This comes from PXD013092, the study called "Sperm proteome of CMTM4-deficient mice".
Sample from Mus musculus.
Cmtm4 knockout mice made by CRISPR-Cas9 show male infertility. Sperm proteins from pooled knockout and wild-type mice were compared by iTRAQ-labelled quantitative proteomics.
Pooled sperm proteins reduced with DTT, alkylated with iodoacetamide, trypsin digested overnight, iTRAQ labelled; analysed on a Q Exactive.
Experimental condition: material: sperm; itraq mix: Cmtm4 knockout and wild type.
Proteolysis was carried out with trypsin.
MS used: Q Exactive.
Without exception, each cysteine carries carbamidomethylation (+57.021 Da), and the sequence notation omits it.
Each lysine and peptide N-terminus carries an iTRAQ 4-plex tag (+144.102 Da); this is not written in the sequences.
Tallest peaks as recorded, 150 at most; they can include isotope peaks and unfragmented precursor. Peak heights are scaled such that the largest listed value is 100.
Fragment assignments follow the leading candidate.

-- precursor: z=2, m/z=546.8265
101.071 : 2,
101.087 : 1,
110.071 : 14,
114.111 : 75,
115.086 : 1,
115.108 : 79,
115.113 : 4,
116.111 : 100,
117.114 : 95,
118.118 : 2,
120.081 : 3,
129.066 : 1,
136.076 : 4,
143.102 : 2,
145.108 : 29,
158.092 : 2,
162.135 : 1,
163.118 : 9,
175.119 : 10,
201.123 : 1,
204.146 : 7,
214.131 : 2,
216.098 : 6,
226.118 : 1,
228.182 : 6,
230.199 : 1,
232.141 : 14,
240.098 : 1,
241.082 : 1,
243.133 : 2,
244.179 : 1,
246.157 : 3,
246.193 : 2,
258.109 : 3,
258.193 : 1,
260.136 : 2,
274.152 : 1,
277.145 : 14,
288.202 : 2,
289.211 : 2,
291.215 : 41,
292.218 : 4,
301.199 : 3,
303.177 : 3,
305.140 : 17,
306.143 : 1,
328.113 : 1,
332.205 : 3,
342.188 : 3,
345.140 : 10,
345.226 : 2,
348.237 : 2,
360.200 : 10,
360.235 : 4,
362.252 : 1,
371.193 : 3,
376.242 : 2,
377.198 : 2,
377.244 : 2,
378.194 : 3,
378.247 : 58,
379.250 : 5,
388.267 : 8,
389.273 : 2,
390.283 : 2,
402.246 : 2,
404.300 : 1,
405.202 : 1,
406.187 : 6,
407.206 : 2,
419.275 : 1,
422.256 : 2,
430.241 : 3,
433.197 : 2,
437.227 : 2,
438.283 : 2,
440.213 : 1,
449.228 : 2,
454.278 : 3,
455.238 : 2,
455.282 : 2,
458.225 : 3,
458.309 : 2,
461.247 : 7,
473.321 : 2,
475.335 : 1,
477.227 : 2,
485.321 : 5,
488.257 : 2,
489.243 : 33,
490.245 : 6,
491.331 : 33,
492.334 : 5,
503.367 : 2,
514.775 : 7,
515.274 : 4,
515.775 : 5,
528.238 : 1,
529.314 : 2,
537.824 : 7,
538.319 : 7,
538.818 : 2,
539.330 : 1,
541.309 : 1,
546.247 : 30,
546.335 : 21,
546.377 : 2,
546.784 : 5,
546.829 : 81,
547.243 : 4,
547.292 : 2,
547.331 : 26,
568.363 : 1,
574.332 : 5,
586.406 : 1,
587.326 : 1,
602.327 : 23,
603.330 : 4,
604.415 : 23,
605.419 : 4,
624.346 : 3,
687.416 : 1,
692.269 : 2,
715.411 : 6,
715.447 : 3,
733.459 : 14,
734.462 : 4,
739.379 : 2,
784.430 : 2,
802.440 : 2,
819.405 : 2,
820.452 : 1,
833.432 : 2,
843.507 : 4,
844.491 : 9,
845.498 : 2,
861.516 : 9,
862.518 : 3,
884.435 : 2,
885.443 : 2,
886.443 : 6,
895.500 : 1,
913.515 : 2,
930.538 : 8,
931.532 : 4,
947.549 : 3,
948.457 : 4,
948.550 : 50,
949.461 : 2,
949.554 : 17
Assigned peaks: 291.215 (y1), 378.247 (y2), 491.331 (y3), 604.415 (y4), 733.459 (y5), 861.516 (y6), 232.141 (b1), 360.200 (b2), 489.243 (b3), 602.327 (b4), 715.411 (b5), 802.440 (b6), 360.235 (y2-H2O), 473.321 (y3-H2O), 586.406 (y4-H2O), 715.447 (y5-H2O), 843.507 (y6-H2O), 844.491 (y6-NH3), 422.256 (y6-H2O++), 342.188 (b2-H2O), 784.430 (b6-H2O), 204.146 (a1), 332.205 (a2), 461.247 (a3), 574.332 (a4), 687.416 (a5), 537.824 (precursor-H2O++), 538.319 (precursor-NH3++), 546.829 (precursor++), 201.123 (int. LS), 240.098 (int. QE-H2O), 243.133 (int. EL), 258.109 (int. QE), 371.193 (int. QEL), 101.071 (Imm-Q), 145.108 (tag ion), 114.111 (reporter ion), 115.108 (reporter ion), 115.113 (reporter ion), 116.111 (reporter ion), 117.114 (reporter ion), 118.118 (reporter ion iso1), 292.218 (y1 iso1), 379.250 (y2 iso1), 490.245 (b3 iso1), 492.334 (y3 iso1), 538.818 (precursor-NH3++ iso1), 547.331 (precursor++ iso1), 603.330 (b4 iso1), 605.419 (y4 iso1), 734.462 (y5 iso1), 845.498 (y6-NH3 iso1), 862.518 (y6 iso1)
Potential peptides: {"SQELLSK": "99%"}
Calculated monoisotopic mass: 1091.6430 Da
Precursor mass error: -4.2 ppm
Matched intensity: 68%
Protein: Coiled-coil domain-containing protein 136 (Ccdc136, Q3TVA9)
Position in protein: 599-605
Observed mass: 1091.638 Da
Order not shown by the fragments: none